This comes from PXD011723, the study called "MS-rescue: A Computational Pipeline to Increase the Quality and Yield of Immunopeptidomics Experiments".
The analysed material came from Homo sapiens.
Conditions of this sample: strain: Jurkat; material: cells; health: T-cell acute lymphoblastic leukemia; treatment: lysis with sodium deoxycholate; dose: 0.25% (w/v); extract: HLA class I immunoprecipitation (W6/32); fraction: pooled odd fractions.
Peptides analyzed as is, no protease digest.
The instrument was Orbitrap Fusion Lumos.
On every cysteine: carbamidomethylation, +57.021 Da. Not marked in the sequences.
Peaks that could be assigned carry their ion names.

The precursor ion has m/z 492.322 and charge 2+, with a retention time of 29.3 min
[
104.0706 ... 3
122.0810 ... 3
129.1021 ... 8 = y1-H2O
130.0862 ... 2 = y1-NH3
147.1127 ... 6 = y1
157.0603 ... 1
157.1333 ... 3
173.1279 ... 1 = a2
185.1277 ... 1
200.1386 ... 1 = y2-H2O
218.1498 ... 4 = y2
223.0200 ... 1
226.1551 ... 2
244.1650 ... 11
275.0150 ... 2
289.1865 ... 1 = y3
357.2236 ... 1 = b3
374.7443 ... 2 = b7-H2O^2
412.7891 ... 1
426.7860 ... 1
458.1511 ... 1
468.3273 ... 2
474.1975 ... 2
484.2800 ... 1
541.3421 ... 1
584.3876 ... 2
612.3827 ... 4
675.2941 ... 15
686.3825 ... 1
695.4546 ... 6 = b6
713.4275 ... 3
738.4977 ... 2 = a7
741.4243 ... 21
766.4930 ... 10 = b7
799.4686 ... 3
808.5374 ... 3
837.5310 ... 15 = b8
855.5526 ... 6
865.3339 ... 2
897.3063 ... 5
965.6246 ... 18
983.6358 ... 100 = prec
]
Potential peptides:
1) SIRLPKAAK [more likely than not, 65%]
2) ISRKPLAAK [less likely, 30%]
The evidence is split between these peptides.